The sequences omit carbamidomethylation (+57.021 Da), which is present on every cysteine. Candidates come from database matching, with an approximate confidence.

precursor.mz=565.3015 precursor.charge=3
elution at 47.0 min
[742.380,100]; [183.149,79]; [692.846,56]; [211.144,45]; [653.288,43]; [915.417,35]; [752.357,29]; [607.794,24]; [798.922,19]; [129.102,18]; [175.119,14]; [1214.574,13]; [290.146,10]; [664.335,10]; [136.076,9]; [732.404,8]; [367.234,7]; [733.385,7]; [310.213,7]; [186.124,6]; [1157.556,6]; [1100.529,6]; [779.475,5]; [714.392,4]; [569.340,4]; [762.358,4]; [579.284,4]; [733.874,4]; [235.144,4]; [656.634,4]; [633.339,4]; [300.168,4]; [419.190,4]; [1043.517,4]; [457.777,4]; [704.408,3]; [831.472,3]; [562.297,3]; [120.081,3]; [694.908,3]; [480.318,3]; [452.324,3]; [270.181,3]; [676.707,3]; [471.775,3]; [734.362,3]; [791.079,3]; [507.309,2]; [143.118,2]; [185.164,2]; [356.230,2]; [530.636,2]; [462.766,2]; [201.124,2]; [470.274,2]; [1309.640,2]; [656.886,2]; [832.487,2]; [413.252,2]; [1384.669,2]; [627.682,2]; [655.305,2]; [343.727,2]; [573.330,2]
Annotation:
175.119  y1 +R
290.146  y2 +D
419.190  y3 +E
653.288  y5 +SF
752.357  y6 +V
915.417  y7 +Y
1043.517  y8 +K
1100.529  y9 +G
1157.556  y10 +G
579.284  y10++
1214.574  y11 +G
607.794  y11++
664.335  y12++ +L
1384.669  y13 +G
692.846  y13++
742.380  y14++ +V
798.922  y15++ +I
211.144  b2 +PI
310.213  b3 +V
367.234  b4 +G
480.318  b5 +L
779.475  b9
471.775  b10++ +Y
1309.640  y12-H2O
733.874  y14-NH3++
462.766  b10-H2O++
183.149  a2
452.324  a5
186.124  internal-GK
270.181  internal-IVG
300.168  internal-GGGK
120.081  Imm-F
136.076  Imm-Y
Proposed sequence: PIVGLGGGKYVSFEDR [confident]
Modifications: none
Error: -0.5 ppm
Cleavages seen: 14 of 15
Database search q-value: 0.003
Organism: Homo sapiens
Measured neutral mass: 1692.883 Da
Order not shown by the fragments: S12-F13

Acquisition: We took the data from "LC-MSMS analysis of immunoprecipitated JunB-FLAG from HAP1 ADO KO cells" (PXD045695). Derived from Homo sapiens. Sample details: strain: HAP1; material: cells; genotype: ADO knockout, transfected with JUNB-FLAG plasmid; health: chronic myelogenous leukemia derived cell line; treatment: non-targeting control siRNA; dose: 25 nM siRNA; medium: IMDM; extract: JUNB-FLAG immunoprecipitation (Flag-Trap), Arg-C digest. Run on Orbitrap Eclipse, fragmented with HCD.